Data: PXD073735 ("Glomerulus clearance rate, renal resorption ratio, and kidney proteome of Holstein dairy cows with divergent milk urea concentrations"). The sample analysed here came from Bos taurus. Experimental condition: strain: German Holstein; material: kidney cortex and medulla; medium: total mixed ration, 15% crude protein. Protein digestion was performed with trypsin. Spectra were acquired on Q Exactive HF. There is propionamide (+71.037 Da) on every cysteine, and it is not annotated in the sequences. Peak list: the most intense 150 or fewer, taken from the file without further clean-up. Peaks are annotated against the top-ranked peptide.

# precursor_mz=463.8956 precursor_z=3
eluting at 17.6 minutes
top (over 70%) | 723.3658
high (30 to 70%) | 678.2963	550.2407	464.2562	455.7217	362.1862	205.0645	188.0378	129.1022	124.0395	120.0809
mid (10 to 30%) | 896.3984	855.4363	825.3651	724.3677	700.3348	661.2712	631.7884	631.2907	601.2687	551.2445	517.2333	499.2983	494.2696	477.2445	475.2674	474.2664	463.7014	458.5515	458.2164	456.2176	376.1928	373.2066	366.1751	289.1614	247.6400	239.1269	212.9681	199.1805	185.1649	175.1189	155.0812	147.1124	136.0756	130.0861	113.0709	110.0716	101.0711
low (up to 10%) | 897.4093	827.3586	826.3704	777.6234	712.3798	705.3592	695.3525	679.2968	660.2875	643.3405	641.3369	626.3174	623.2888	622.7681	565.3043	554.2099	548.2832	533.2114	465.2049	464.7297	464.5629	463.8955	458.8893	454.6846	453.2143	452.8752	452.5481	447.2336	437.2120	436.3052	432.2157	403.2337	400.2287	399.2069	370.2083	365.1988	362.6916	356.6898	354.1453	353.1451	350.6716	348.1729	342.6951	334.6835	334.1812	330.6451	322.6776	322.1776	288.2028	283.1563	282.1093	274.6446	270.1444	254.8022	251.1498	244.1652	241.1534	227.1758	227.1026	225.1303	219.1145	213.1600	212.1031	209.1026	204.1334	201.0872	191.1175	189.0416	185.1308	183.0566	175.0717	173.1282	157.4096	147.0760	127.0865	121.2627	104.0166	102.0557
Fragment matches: imm Q (101.0711), imm H (110.0716), imm F (120.0809), y1 (175.1189), b2-NH3 (227.1026), b4-NH3^2 (239.1269), b4^2 (247.6400), b5-NH3^2 (274.6446), b5^2 (283.1563), y2 (289.1614), y5-H2O^2 (330.6451), b6-NH3^2 (348.1729), b6^2 (356.6898), internal DLH (366.1751), y3 (376.1928), internal DLHA (437.2120), precursor-NH3^3 (458.2164), precursor-NH3^3 13C (458.5515), precursor-NH3^3 13C2 (458.8893), precursor^3 (463.8955), b4-NH3 (477.2445), b4 (494.2696), y8^2 (517.2333), y4-NH3 (533.2114), b5-NH3 (548.2832), y4 (550.2407), y4 13C (551.2445), b5 (565.3043), y10-NH3^2 (622.7681), y10^2 (631.2907), y10^2 13C (631.7884), y5-H2O (660.2875), y5-NH3 (661.2712), y5 (678.2963), y5 13C (679.2968), b6-NH3 (695.3525), b6 (712.3798), y6 (825.3651), y6 13C (826.3704), y7 (896.3984), y7 13C (897.4093)
Peptide call: KDLHAFQCSNR
Estimated confidence: 0.99
Modifications: only the fixed ones
Error: +2.2 ppm
Cleavages seen: 9 of 10
Protein match: Phenazine biosynthesis-like domain-containing protein (PBLD, Q2HJF4)
Position in protein: 248-258
Organism: Bos taurus
Observed mass: 1388.665 Da